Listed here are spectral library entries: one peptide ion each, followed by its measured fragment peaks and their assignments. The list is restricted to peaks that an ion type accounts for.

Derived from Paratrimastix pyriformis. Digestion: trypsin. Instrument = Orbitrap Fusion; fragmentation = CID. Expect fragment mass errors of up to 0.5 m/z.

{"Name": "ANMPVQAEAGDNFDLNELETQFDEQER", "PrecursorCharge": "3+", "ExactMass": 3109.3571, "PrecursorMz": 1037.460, "peaks": [[526.9,28,"y8^2+"],[561.1,39,"y4"],[676.2,51,"y5"],[677.3,24,"y5 isotope"],[712.2,46,"b7"],[823.5,100,"y6"],[824.4,46,"y6 isotope"],[841.2,33,"b8"],[895.4,26,"b9-17"],[908.8,52,"b17^2+"],[912.5,40,"b9"],[951.4,62,"y7"],[952.2,28,"y7 isotope"],[956.9,33,"y15^2+"],[965.3,24,"b18^2+"],[1052.4,61,"y8"],[1080.6,45,"b20^2+"],[1084.5,25,"b11"],[1144.7,36,"b21^2+"],[1181.6,80,"y9"],[1198.5,21,"b12"],[1235.6,94,"y21^2+"],[1573.9,25,"b15"]]}
Conf.: high, 99%

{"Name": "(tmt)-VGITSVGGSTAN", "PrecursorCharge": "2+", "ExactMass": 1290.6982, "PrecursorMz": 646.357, "peaks": [[449.4,11,"y5"],[499.5,14,"b3"],[506.1,36,"y6"],[507.2,9,"y6 isotope"],[600.4,11,"b4"],[605.5,15,"y7"],[637.4,100,"p-18^2+"],[786.6,48,"b6"],[793.4,8,"y9"],[843.5,11,"b7"],[987.6,14,"b9"],[1088.9,18,"b10"],[1159.7,8,"b11"]]}
Conf.: high, 99%